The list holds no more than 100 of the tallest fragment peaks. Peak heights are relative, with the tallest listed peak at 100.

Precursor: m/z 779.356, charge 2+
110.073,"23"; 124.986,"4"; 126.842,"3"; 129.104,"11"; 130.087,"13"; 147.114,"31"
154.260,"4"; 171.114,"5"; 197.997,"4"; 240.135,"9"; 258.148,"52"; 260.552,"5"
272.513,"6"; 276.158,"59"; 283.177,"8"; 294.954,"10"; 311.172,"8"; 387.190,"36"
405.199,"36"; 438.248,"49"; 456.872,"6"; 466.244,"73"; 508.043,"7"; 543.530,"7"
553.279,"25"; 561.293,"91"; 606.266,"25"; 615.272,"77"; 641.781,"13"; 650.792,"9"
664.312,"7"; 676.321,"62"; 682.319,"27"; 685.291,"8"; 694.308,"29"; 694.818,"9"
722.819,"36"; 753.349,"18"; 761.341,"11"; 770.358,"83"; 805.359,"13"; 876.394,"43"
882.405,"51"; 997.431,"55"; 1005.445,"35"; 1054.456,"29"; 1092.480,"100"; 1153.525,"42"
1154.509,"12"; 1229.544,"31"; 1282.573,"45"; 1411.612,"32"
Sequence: LGSAHSEAEN(deam)GVEEK
ID confidence: very high, 99%
Also possible: none
Formula: C63H100N18O28 | Calculated monoisotopic mass: 1556.6954 Da | Explained intensity: 93% | Cleavages seen: 14 of 14 | Protein: GRAM domain-containing protein 2B (GRAMD2B, Q96HH9) | Protein positions: 24-38 | Protein's organism: Homo sapiens | Measured neutral mass: 1556.697 Da | Order not shown by the fragments: none
Ions assigned:
y1 147.11
y2 276.16
y3 405.20
y5 561.29
y6 676.32
y7 805.36
y8 876.39
y9 1005.45
y10 1092.48
y11 1229.54
y11(2+) 615.27
y12(2+) 650.79
y13(2+) 694.31
y14(2+) 722.82
b2 171.11
b3 258.15
b5 466.24
b6 553.28
b7 682.32
b8 753.35
b9 882.41
b10 997.43
b11 1054.46
b12 1153.53
b13 1282.57
b13(2+) 641.78
b14 1411.61
y1-H2O 129.10
y1-NH3 130.09
y3-H2O 387.19
y11-H2O(2+) 606.27
b3-H2O 240.14
b4-H2O 311.17
b7-H2O 664.31
a5 438.25
precursor-H2O(2+) 770.36
H immonium 110.07

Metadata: Sample species: Homo sapiens. Proteolysis: trypsin. The fragments were produced by HCD.